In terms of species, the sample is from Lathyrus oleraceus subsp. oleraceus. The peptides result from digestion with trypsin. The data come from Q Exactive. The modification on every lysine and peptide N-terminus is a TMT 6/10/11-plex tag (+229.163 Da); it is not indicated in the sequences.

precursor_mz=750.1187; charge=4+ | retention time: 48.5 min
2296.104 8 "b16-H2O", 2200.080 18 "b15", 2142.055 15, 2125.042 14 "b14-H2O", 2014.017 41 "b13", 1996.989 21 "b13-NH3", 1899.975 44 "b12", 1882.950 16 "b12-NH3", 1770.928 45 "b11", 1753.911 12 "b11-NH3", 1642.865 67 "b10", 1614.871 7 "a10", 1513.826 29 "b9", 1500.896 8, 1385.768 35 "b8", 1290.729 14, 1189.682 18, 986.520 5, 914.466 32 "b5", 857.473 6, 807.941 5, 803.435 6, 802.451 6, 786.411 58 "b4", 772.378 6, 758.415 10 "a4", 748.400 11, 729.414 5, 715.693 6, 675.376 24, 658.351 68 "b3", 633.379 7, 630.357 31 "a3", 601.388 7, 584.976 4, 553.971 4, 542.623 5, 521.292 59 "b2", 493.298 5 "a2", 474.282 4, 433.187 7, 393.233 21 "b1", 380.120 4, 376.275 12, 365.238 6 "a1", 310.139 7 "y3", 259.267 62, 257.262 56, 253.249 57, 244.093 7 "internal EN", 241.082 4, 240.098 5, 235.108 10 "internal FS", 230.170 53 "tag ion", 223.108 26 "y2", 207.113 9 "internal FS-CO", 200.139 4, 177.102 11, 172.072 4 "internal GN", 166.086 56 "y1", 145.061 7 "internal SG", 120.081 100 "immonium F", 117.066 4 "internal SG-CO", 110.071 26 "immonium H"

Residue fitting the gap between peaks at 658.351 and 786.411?
They sit 128.060 apart, and that matches glutamine (Q) (residue mass 128.059).

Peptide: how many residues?
Length: 22 residues.

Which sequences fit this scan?
YQHQQGGKQEQENEGNNIFSGF (0.99)

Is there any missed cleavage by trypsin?
Missed cleavages: 1; C-terminal to K8.

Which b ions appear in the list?
b1, b2, b3, b4, b5, b8, b9, b10, b11, b12, b13 and b15.